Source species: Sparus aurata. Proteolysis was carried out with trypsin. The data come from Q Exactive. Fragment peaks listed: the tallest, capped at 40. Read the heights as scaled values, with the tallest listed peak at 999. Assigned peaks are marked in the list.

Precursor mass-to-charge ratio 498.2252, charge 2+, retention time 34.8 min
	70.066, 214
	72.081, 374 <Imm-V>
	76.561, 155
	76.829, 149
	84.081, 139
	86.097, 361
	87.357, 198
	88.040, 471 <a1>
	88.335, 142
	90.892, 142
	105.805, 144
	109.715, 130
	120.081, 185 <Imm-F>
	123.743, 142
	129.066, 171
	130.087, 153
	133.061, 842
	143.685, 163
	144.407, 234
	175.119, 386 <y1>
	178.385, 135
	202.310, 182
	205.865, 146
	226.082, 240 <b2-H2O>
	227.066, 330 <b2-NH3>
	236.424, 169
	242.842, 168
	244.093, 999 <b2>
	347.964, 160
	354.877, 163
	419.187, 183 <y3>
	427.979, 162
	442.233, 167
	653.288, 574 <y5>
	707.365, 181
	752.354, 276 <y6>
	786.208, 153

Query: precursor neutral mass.
994.436 Da, calculated as (m/z − 1.00728) × 2.

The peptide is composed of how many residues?
It contains 8 residues.

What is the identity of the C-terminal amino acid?
Arginine, R.

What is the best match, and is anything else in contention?
#1 DQVSFEDR, probability 95%

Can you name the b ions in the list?
b2.

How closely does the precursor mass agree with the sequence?
That is an error of +0.3 ppm, since the calculated m/z is 498.2251.

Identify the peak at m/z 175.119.
The annotation at m/z 175.119 is y1, which stands for the last residue (R), charge 1+.

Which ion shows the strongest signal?
m/z 244.093 is assigned as b2, that is, the first 2 residues (DQ), charge 1+.